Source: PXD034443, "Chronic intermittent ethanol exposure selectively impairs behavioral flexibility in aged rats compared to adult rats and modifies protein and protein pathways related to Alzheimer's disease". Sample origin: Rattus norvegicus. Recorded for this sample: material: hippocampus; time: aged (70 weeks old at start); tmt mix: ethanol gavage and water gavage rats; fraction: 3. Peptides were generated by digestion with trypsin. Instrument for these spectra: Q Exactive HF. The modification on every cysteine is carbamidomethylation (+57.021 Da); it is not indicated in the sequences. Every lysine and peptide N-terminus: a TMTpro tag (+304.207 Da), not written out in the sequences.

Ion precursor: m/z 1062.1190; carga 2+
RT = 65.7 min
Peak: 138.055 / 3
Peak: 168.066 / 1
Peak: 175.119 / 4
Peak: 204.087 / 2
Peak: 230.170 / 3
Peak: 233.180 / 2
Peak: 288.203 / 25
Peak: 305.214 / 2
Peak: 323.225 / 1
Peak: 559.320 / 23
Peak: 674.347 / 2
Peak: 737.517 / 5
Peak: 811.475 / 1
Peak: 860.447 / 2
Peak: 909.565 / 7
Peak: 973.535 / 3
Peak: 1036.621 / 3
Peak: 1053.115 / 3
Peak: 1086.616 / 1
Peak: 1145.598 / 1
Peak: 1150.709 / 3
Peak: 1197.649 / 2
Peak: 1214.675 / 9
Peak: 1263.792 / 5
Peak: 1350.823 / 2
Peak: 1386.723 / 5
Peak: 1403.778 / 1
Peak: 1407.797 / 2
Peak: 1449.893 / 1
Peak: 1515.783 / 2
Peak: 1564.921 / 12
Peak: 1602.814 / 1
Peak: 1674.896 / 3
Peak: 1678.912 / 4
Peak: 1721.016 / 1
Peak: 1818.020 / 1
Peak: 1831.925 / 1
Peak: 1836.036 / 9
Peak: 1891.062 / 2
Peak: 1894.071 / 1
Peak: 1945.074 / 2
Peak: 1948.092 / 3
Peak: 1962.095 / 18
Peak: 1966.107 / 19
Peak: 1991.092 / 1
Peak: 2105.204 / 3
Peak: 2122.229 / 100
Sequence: KGDQILSVN(deam)GVDLR
ID confidence: very high
Other contenders: none found
Molecular formula: C80[13C]14H161N21[15N]4O29 | Calculated mass: 2122.2243 Da | Precursor error: -0.4 ppm | Intensity explained: 42% | Bonds covered: 12 of 13 | Protein: Disks large homolog 4 (Dlg4, P31016) | Measured neutral mass: 2122.223 Da
Peak identities:
175.119  y1
288.203  y2
305.214  intact tag
559.320  y5
674.347  y6
737.517  b1
811.475  b10²⁺
860.447  y8
909.565  b3
973.535  y9
1053.115  p-H2O²⁺
1086.616  y10
1150.709  b5
1197.649  y11-NH3
1214.675  y11
1263.792  b6
1350.823  b7
1386.723  y13
1449.893  b8
1564.921  b9
1721.016  b11
1818.020  b12-H2O
1836.036  b12